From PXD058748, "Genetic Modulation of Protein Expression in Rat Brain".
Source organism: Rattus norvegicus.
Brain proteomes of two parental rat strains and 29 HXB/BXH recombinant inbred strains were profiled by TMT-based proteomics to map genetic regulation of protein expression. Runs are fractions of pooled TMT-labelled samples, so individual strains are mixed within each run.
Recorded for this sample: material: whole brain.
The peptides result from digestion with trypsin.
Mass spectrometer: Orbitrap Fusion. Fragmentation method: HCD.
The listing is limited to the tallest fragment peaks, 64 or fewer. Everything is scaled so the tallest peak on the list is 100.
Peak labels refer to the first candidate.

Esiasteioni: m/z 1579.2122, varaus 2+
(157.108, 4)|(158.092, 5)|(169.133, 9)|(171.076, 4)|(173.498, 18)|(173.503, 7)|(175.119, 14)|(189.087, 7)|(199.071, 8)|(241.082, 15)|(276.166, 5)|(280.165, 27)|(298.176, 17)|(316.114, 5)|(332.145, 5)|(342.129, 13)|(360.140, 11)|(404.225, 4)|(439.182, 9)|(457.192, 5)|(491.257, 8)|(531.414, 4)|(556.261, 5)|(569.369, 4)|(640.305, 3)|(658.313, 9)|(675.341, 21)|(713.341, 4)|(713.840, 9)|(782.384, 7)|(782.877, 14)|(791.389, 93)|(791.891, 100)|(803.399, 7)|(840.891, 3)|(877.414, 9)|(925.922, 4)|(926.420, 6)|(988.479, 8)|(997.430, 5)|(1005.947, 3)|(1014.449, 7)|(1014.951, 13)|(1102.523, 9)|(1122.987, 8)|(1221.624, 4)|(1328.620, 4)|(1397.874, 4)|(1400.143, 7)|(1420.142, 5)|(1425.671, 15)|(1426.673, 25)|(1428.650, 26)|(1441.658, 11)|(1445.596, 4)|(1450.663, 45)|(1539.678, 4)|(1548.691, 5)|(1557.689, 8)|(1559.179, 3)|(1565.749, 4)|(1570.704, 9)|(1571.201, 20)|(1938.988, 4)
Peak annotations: 175.119 y(1) +R, 276.166 y(2) +T, 404.225 y(3) +Q, 491.257 y(4) +S, 675.341 y(6) +PS, 803.399 y(7) +Q, 988.479 y(9) +GQ, 1102.523 y(10) +N, 1328.620 y(12) +PE, 1425.671 y(13) +P, 791.389 y(14)²⁺ +R, 877.414 y(16)²⁺ +GD, 1014.449 y(18)²⁺ +C(+57.02)N, 360.140 b(3) +(+42.01)-TDT, 457.192 b(4) +P, 556.261 b(5) +V, 157.108 y(1)-H2O, 158.092 y(1)-NH3, 658.313 y(6)-NH3, 782.384 y(14)-H2O²⁺, 782.877 y(14)-NH3²⁺, 925.922 y(17)-NH3²⁺, 1441.658 y(27)-NH3²⁺, 241.082 b(2)-H2O, 342.129 b(3)-H2O, 439.182 b(4)-H2O, 332.145 a(3), 1570.704 precursor-NH3²⁺, 280.165 int. TPV-H2O, 298.176 int. TPV, 791.891 y(14)²⁺ iso1, 926.420 y(17)-NH3²⁺ iso1, 1014.951 y(18)²⁺ iso1, 1426.673 y(13) iso1, 1571.201 precursor-NH3²⁺ iso1
Potential peptides:
1) (+42.01)-TDTPVTLSGSEC(+57.02)NGDRPPENGQQPSSQTR 99%
Modifications: acetylation on the N-terminus and carbamidomethylation on C12
Molecular formula: C125H201N41O53S
Monoisotopic mass: 3156.4014 Da
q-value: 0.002
Source protein: Ermin (Ermn, Q5RJL0)
Location: 2-30
Species: Rattus norvegicus